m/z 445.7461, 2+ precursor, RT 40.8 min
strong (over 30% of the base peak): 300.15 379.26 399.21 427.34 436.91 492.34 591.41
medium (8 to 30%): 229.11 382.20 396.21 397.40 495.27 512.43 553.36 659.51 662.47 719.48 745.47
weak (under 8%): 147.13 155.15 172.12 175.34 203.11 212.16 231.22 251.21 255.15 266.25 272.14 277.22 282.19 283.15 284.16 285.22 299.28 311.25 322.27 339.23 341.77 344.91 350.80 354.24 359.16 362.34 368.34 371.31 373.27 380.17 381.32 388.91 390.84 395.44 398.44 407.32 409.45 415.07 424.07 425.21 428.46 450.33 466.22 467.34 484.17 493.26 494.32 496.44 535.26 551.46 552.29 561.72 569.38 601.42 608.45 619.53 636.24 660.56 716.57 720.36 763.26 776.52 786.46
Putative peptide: NGGAVIGFR
Match confidence: 0.99
Not ruled out: none close
PTMs: none; Elemental formula: C39H63N13O11; Theoretical neutral mass: 889.4770 Da; Precursor mass error: +0.7 ppm; Matched intensity: 68%; Bonds covered: 6 of 8; Taxon: Staphylococcus aureus; Neutral mass: 889.478 Da; Stretches of unproven order: N1-G2, F8-R9
Peak identities: b2-NH3 = 155.15; b2 = 172.12; b3 = 229.11; b4-H2O = 282.19; b4-NH3 = 283.15; b4 = 300.15; y2 = 322.27; y3 = 379.26; y3 isotope = 380.17; b5-H2O = 381.32; b5-NH3 = 382.20; b5 = 399.21; parent-H2O++ = 436.91; y4 = 492.34; y4 isotope = 493.26; b6-H2O = 494.32; b6-NH3 = 495.27; b6-NH3 isotope = 496.44; b6 = 512.43; b7-H2O = 551.46; b7 = 569.38; y5 = 591.41; y6 = 662.47; y7 = 719.48; y7 isotope = 720.36

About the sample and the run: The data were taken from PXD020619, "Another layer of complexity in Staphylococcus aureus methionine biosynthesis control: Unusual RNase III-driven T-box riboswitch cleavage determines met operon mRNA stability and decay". Derived from Staphylococcus aureus subsp. aureus str. Newman. Sample details: strain: Newman; material: cells; medium: chemically defined medium without methionine; treatment: methionine addition after methionine deprivation; dose: 10 mM methionine; time: 60 min after methionine addition; method: Orbitrap Elite, label-free. Peptides were generated by digestion with trypsin. The technique used to fragment the peptides was CID. Fragment m/z values are accurate only to about 0.5.